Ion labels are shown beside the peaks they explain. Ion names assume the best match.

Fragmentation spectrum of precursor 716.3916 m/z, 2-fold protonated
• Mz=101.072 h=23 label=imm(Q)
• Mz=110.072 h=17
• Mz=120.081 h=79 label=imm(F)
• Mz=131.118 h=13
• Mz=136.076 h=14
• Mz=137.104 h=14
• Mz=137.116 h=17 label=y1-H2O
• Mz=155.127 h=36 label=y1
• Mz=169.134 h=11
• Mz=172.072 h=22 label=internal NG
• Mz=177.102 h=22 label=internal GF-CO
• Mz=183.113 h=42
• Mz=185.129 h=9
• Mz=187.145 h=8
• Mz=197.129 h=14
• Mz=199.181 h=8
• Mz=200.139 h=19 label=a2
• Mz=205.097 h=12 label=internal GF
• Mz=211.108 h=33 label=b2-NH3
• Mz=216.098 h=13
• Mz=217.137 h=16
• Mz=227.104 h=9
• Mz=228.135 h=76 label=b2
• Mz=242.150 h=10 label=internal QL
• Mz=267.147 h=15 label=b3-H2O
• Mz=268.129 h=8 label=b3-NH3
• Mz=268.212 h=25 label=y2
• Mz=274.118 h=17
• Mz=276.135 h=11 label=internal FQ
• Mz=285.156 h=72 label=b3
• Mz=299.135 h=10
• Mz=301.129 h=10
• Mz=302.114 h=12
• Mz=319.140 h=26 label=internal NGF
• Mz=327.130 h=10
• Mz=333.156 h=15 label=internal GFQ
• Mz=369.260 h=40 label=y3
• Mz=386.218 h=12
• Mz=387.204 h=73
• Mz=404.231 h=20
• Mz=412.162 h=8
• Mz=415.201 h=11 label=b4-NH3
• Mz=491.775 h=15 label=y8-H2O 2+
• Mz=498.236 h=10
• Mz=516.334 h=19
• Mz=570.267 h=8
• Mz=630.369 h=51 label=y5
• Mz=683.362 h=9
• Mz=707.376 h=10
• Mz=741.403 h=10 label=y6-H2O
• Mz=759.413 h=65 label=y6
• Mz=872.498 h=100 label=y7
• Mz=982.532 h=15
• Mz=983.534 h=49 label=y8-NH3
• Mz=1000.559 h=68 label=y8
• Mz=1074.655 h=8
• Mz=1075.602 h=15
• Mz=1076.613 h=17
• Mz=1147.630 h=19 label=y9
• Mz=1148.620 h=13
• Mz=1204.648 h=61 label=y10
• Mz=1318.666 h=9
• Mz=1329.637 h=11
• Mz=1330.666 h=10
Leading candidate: LNGFQLENFTLK[Label:13C(6)15N(2)]
Probability: 0.99
Also possible: nothing close
Formula: C60[13C]6H102N14[15N]2O19
Calculated monoisotopic mass: 1430.7649 Da
Precursor error: +2.6 ppm
Intensity explained: 66%
Bonds covered: 9 of 11
Neutral mass: 1430.769 Da
Stretches of unproven order: L1-N2, N8-F9

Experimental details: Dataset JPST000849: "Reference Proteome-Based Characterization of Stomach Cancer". Sampled organism(s): Homo sapiens. Recorded for this sample: strain: SNU-1; material: cells; health: stomach cancer; fraction: fraction 7. Protease: trypsin. How were the spectra acquired? On Q Exactive, using HCD.